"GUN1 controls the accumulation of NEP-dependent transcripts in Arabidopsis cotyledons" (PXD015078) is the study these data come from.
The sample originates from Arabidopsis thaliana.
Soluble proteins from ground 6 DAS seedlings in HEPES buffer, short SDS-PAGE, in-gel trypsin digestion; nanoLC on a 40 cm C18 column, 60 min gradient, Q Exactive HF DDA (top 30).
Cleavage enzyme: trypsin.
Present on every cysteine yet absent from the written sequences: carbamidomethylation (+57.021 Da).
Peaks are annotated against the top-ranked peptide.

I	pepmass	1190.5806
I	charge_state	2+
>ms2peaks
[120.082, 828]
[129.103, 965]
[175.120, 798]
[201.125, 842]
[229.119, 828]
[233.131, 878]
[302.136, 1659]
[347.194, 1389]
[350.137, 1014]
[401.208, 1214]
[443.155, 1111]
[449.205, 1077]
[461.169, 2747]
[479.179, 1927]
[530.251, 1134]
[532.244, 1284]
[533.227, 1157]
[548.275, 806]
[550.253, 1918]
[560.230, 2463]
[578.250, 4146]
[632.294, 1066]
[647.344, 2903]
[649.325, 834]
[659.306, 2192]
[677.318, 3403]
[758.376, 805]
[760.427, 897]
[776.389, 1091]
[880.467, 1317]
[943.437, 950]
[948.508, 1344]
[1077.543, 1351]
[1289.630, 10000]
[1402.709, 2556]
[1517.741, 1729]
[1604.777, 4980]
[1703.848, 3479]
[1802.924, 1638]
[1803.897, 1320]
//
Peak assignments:
| m/z | ion |
|---|---|
| 347.194 | y3+ +AEK |
| 647.344 | y6+ +SNV |
| 760.427 | y7+ +L |
| 948.508 | y9+ +ST |
| 1077.543 | y10+ +E |
| 1289.630 | y12+ +PD |
| 1402.709 | y13+ +L |
| 1517.741 | y14+ +D |
| 1604.777 | y15+ +S |
| 1703.848 | y16+ +V |
| 1802.924 | y17+ +V |
| 479.179 | b4+ |
| 578.250 | b5+ +V |
| 677.318 | b6+ +V |
| 776.389 | b7+ +V |
| 129.103 | y1-H2O+ |
| 461.169 | b4-H2O+ |
| 659.306 | b6-H2O+ |
| 758.376 | b7-H2O+ |
| 550.253 | a5+ |
| 649.325 | a6+ |
| 201.125 | int. LS |
| 229.119 | int. DL |
| 302.136 | int. SDV |
| 350.137 | int. FSD |
| 401.208 | int. SDVV |
| 449.205 | int. FSDV |
| 120.082 | imm(F) |
Proposed sequence: EFSDVVVSDLPDESTLSNVAEK (0.99)
Precursor mass error: +5.8 ppm | Share of listed intensity explained: 81% | Cleavages seen: 12 of 21 | Measured neutral mass: 2379.147 Da | Order taken from the database: E1-D4, P11-D12, S14-T15, S17-V19, A20-K22